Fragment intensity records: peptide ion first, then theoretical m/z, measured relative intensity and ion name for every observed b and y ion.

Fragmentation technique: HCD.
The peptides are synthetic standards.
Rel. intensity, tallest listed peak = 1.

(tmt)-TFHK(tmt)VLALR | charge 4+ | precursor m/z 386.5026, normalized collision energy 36
175.119  0.30 [y1]
288.203  0.05 [y2]
308.176  0.24 [b3++]
324.873  0.12 [b4+++]
331.218  0.42 [b1]
357.895  0.02 [b5+++]
359.240  0.24 [y3]
464.829  0.26 [y6++]
472.324  0.36 [y4]
478.286  1.00 [b2]
486.805  0.15 [b4++]
533.358  0.05 [y7++]
536.339  0.02 [b5++]
571.393  0.26 [y5]
615.345  0.03 [b3]

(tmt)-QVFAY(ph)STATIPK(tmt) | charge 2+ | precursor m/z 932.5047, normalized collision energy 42
358.229  0.66 [b1]
376.276  0.22 [y1]
457.297  0.38 [b2]
473.328  1.00 [y2]
586.413  0.05 [y3]
604.366  0.26 [b3]
675.403  0.20 [b4]
687.460  0.02 [y4]
758.497  0.02 [y5]
859.545  0.01 [y6]
918.432  0.07 [b5]
946.577  0.01 [y7]
1005.464  0.03 [b6]
1106.512  0.02 [b7]
1177.549  0.01 [b8]

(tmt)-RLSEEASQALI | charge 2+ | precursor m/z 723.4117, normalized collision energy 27
245.186  0.08 [y2]
565.804  0.29 [b8++]
601.322  1.00 [b9++]
657.864  0.92 [b10++]
1130.600  0.05 [b8]
1201.637  0.11 [b9]

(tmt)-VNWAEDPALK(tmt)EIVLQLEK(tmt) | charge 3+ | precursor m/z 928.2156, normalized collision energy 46
329.239  0.78 [b1]
376.276  0.66 [y1]
443.282  1.00 [b2]
505.318  0.35 [y2]
618.402  0.30 [y3]
629.361  0.44 [b3]
700.398  0.33 [b4]
746.461  0.18 [y4]
779.503  0.02 [y9++]
791.953  0.11 [b10++]
829.441  0.26 [b5]
836.045  0.02 [y10++]
856.475  0.20 [b11++]
859.545  0.19 [y5]
913.017  0.04 [b12++]
920.090  0.04 [y12++]
944.468  0.85 [b6]
958.613  0.12 [y6]
962.551  0.02 [b13++]
1041.520  0.05 [b7]
1071.698  0.05 [y7]
1112.557  0.12 [b8]
1200.740  0.03 [y8]
1225.641  0.07 [b9]

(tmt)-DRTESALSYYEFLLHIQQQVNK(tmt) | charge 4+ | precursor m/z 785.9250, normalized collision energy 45
251.153  0.51 [b2++]
301.677  0.03 [b3++]
345.197  0.22 [b1]
366.198  0.15 [b4++]
376.276  0.37 [y1]
409.714  0.15 [b5++]
445.232  0.23 [b6++]
490.319  0.46 [y2]
501.298  0.11 [b2]
501.775  0.39 [b7++]
545.291  1.00 [b8++]
589.387  0.19 [y3]
626.822  0.80 [b9++]
708.354  0.38 [b10++]
717.446  0.06 [y4]
731.389  0.06 [b4]
772.875  0.56 [b11++]
818.421  0.05 [b5]
845.504  0.03 [y5]
889.458  0.10 [b6]
973.563  0.04 [y6]
1002.542  0.07 [b7]
1089.574  0.20 [b8]
1252.637  0.15 [b9]
1415.700  0.02 [b10]
1544.743  0.07 [b11]

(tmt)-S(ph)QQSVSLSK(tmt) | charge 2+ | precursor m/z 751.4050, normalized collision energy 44
376.276  0.75 [y1]
397.169  0.22 [b1]
463.308  1.00 [y2]
576.392  0.39 [y3]
653.286  0.07 [b3]
663.424  0.87 [y4]
762.492  0.20 [y5]
849.524  0.24 [y6]
977.583  0.09 [y7]
1105.641  0.02 [y8]

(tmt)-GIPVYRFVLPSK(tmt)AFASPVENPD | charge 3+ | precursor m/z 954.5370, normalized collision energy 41
231.098  1.00 [y2]
287.192  0.35 [b1]
345.140  0.04 [y3]
400.276  0.47 [b2]
458.284  0.09 [b6++]
497.328  0.01 [b3]
531.819  0.03 [b7++]
581.353  0.05 [b8++]
596.397  0.15 [b4]
637.895  0.05 [b9++]
686.421  0.02 [b10++]
759.460  0.03 [b5]
908.566  0.11 [b12++]
915.561  0.03 [b6]
944.085  0.12 [b13++]
1017.619  0.19 [b14++]
1053.137  0.09 [b15++]
1096.653  0.09 [b16++]
1161.698  0.03 [b8]
1194.714  0.02 [b18++]
1274.782  0.06 [b9]

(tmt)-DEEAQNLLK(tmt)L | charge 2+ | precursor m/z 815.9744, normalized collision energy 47
345.197  0.94 [b1]
474.240  0.64 [b2]
489.360  0.40 [y2]
602.444  0.16 [y3]
603.282  1.00 [b3]
674.319  0.50 [b4]
715.528  0.05 [y4]
802.378  0.53 [b5]
829.571  0.03 [y5]
916.421  0.53 [b6]
1029.505  0.11 [b7]
1142.589  0.03 [b8]

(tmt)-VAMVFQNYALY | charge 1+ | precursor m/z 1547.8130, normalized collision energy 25
329.239  0.17 [b1]
400.276  0.21 [b2]
531.316  0.46 [b3]
630.385  1.00 [b4]
777.453  0.66 [b5]
905.512  0.69 [b6]
918.436  0.03 [y7]
1017.504  0.02 [y8]
1019.555  0.66 [b7]
1182.618  0.79 [b8]
1219.582  0.01 [y10]
1253.655  0.87 [b9]
1366.739  0.73 [b10]

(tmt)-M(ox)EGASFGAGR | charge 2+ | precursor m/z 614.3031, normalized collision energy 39
175.119  0.87 [y1]
232.140  0.12 [y2]
303.178  0.07 [y3]
360.199  0.19 [y4]
377.206  0.08 [b1]
507.267  0.28 [y5]
563.270  0.08 [b3]
594.299  0.29 [y6]
634.307  0.14 [b4]
665.337  0.15 [y7]
721.339  0.14 [b5]
722.358  1.00 [y8]
851.401  0.62 [y9]
925.429  0.13 [b7]

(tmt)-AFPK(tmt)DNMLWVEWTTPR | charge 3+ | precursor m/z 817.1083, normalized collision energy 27
175.119  0.09 [y1]
272.172  0.14 [y2]
301.207  0.38 [b1]
373.219  0.06 [y3]
448.276  0.34 [b2]
451.797  0.05 [b4++]
474.267  0.09 [y4]
509.310  1.00 [b5++]
566.332  0.29 [b6++]
631.852  0.54 [b7++]
660.346  0.41 [y5]
688.394  0.74 [b8++]
781.434  0.42 [b9++]
830.968  0.29 [b10++]
888.457  0.30 [y7]
895.489  0.51 [b11++]
988.529  0.08 [b12++]
1001.525  0.45 [y14++]
1039.053  0.05 [b13++]
1074.537  0.47 [y8]
1075.059  0.21 [y15++]
1089.577  0.06 [b14++]
1138.103  0.10 [b15++]
1187.621  0.19 [y9]
1262.697  0.03 [b7]
1318.661  0.05 [y10]
1375.781  0.05 [b8]
1432.704  0.35 [y11]
1547.731  0.03 [y12]

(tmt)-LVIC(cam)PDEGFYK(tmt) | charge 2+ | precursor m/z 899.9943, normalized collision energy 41
343.254  1.00 [b1]
376.276  0.26 [y1]
442.323  0.74 [b2]
539.339  0.19 [y2]
555.407  0.22 [b3]
686.407  0.05 [y3]
715.437  0.07 [b4]
743.429  0.10 [y4]
872.472  0.08 [y5]
927.517  0.03 [b6]
987.498  0.02 [y6]
1084.551  0.08 [y7]
1113.581  0.01 [b8]
1244.582  0.03 [y8]
1357.666  0.01 [y9]

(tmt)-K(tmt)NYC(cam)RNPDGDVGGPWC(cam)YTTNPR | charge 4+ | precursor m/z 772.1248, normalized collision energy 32
175.119  0.06 [y1]
272.172  0.17 [y2]
351.239  0.02 [b2++]
386.215  0.05 [y3]
432.241  0.03 [b6+++]
456.206  0.04 [y7++]
487.262  0.14 [y4]
502.934  0.24 [b8+++]
560.284  0.48 [b10+++]
588.310  0.43 [y5]
590.837  0.03 [b5++]
593.307  0.06 [b11+++]
597.772  0.23 [y9++]
612.314  0.12 [b12+++]
626.282  0.04 [y10++]
631.321  0.47 [b13+++]
647.858  0.04 [b6++]
663.672  0.27 [b14+++]
725.698  0.16 [b15+++]
751.373  0.67 [y6]
753.898  0.22 [b8++]
779.042  0.13 [b16+++]
833.396  0.04 [b17+++]
839.922  0.41 [b10++]
889.456  0.14 [b11++]
911.404  0.64 [y7]
917.967  0.25 [b12++]
946.478  1.00 [b13++]
1088.044  0.15 [b15++]
1097.483  0.17 [y8]
1194.536  0.08 [y9]
1251.557  0.03 [y10]
1308.579  0.05 [y11]

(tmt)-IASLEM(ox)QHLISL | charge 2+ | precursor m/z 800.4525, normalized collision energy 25
110.071  0.02 [Imm-H]
343.254  0.03 [b1]
414.291  0.02 [b2]
578.305  0.44 [b8++]
582.361  0.03 [y5]
614.407  0.01 [b4]
634.847  0.85 [b9++]
691.389  1.00 [b10++]
734.905  0.24 [b11++]
743.450  0.03 [b5]
890.485  0.01 [b6]
1018.544  0.04 [b7]
1155.603  0.01 [b8]
1257.651  0.01 [y11]